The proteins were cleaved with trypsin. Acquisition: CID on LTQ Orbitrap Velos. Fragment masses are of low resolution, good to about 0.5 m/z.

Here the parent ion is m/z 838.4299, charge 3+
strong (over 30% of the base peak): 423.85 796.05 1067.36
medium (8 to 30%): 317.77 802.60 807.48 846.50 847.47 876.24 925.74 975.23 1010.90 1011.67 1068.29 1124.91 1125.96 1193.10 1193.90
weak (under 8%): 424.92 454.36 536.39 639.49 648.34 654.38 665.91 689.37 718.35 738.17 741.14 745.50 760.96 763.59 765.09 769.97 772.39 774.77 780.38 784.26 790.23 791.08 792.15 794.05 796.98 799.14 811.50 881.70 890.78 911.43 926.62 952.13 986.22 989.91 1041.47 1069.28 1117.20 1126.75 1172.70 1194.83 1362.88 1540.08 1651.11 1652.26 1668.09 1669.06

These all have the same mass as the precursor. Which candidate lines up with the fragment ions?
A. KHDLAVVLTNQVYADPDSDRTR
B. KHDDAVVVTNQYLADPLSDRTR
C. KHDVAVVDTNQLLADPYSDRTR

Answer A: KHDLAVVLTNQVYADPDSDRTR.

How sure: confident, 99%
Explained peaks:
317.77,y5²⁺
846.50,y7
423.85,y7²⁺
876.24,y15²⁺
925.74,y16²⁺
1010.90,y18²⁺
1067.36,y19²⁺
1124.91,y20²⁺
1193.10,y21²⁺
796.05,y21³⁺
763.59,b7
1668.09,b15
745.50,b7-H2O
975.23,y17²⁺ or b18-H2O²⁺
1669.06,b15 iso1